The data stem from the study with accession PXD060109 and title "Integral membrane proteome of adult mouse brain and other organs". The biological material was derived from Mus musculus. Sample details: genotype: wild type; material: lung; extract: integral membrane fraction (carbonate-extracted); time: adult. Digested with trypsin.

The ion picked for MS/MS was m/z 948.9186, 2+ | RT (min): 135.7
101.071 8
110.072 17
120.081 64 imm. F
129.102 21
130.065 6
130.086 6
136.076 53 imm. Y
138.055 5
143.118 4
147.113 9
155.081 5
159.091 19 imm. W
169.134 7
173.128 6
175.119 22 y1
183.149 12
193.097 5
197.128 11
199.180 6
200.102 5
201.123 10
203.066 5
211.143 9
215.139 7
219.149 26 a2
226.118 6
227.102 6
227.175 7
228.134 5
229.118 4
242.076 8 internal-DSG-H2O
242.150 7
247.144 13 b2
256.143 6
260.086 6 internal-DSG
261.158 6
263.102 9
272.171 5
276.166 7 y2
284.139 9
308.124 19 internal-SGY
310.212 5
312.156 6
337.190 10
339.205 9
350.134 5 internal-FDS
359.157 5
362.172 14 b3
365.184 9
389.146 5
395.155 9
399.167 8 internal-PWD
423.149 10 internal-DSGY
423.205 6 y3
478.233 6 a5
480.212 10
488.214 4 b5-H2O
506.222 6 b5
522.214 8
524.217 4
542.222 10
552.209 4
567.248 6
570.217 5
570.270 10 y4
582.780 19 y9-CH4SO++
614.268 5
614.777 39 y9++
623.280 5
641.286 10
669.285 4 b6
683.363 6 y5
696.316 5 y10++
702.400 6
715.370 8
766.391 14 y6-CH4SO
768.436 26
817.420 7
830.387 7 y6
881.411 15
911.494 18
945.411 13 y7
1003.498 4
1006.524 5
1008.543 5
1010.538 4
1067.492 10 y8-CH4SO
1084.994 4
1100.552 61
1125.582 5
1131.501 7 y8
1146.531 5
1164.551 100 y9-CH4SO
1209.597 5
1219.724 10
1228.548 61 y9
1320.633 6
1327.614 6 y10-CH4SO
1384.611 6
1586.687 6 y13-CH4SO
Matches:
1) VFDSGYPWDM[Oxidation]IFM[Oxidation]TR, 99%
Modified residues: oxidation on M10 and oxidation on M13
Molecular formula: C87H121N19O25S2
Monoisotopic mass: 1895.8222 Da
Error: +0.2 ppm
Matched intensity: 52%
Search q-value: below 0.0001
Source protein: Flavin-containing monooxygenase 1 (Fmo1, P50285)
Measured neutral mass: 1895.823 Da
Order not fixed by the main ion series: V1-F2, S4-G5